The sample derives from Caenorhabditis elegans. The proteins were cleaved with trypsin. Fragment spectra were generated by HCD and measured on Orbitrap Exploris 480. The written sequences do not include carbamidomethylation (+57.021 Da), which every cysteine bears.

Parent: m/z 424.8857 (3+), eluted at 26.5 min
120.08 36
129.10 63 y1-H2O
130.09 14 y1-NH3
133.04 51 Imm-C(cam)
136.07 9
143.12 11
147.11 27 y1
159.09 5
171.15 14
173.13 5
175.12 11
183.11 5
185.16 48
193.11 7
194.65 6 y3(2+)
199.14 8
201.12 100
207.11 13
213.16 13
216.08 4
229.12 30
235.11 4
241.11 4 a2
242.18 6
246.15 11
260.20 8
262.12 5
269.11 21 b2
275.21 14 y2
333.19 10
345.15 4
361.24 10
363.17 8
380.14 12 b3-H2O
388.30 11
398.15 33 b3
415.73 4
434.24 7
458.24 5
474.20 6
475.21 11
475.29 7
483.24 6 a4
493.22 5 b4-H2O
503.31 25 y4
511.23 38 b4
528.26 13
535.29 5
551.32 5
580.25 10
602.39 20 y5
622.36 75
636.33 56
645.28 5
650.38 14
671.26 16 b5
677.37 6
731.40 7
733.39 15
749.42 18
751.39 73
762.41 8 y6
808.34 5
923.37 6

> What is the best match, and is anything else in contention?
HMELCVDLKK
Confidence: 0.99

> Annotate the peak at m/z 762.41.
m/z 762.41 = y6; the last 6 residues (CVDLKK), charge 1+.